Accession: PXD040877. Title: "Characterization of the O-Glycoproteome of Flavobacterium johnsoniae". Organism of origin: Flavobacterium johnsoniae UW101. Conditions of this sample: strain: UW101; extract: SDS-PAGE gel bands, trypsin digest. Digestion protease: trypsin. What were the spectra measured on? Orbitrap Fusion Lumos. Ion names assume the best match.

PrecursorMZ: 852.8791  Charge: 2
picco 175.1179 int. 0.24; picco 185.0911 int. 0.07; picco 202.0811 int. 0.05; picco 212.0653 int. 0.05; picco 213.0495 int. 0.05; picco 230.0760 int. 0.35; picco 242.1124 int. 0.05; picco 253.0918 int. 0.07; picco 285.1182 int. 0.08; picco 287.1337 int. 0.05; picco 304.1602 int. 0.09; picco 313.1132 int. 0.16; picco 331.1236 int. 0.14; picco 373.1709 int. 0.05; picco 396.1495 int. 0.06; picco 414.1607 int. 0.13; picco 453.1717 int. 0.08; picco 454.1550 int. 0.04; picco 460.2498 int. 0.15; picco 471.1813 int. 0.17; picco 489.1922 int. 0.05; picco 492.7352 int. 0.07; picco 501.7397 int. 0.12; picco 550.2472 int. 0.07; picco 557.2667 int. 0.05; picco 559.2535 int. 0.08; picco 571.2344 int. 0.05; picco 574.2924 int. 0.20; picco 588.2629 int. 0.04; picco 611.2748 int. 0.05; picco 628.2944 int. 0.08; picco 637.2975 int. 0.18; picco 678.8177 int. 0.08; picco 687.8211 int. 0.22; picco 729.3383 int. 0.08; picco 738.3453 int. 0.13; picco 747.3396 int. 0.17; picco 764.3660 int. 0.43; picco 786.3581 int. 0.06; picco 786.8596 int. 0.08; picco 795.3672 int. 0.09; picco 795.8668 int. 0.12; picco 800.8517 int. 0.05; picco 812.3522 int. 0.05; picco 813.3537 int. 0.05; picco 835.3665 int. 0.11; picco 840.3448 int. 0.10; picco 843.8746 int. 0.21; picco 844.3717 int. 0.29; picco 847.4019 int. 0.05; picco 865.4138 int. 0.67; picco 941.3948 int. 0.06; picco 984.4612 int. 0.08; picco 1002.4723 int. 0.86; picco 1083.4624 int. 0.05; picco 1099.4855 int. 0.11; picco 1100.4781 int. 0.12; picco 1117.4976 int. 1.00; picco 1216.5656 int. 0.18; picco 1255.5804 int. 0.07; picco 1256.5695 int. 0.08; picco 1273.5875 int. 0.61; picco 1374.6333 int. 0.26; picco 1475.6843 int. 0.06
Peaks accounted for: 175.1179 (y1), 202.0811 (a2), 212.0653 (b2-H2O), 213.0495 (b2-NH3), 230.0760 (b2), 253.0918 (int(DH)), 287.1337 (y2-NH3), 304.1602 (y2), 313.1132 (b3-H2O), 331.1236 (b3), 373.1709 (int(TGVD)), 414.1607 (b4-H2O), 460.2498 (y4), 471.1813 (b5-H2O), 489.1922 (b5), 492.7352 (y8-H2O++), 501.7397 (y8++), 550.2472 (y9-H2O++), 557.2667 (y5-NH3), 559.2535 (y9++), 571.2344 (b6-NH3), 574.2924 (y5), 588.2629 (b6), 628.2944 (y11-H2O++), 637.2975 (y11++), 678.8177 (y12-H2O++), 687.8211 (y12++), 729.3383 (y13-H2O++), 738.3453 (y13++), 747.3396 (y6-NH3), 764.3660 (y6), 786.3581 (y14-H2O++), 786.8596 (y14-NH3++), 795.3672 (y14++), 795.8668 (y14++ M+1), 812.3522 (a8), 813.3537 (a8 M+1), 840.3448 (b8), 843.8746 (precursor-H2O++), 844.3717 (precursor-NH3++), 847.4019 (y7-H2O), 865.4138 (y7), 941.3948 (b9), 984.4612 (y8-H2O), 1002.4723 (y8), 1099.4855 (y9-H2O), 1100.4781 (y9-NH3), 1117.4976 (y9), 1216.5656 (y10), 1255.5804 (y11-H2O), 1256.5695 (y11-NH3), 1273.5875 (y11), 1374.6333 (y12), 1475.6843 (y13)
Proposed sequence: DNTTGVDHTW[Trp->Kynurenin]NGVER
Est. probability: 0.90
Chemical formula: C69H105N23O28
Theoretical neutral mass: 1703.7499 Da
Backbone bonds with an ion: 13 of 14
Protein match: TonB-dependent receptor (Fjoh_1260, A5FKG9)
Protein positions: 516-530
Precursor neutral mass: 1703.744 Da
Order taken from the database: G12-V13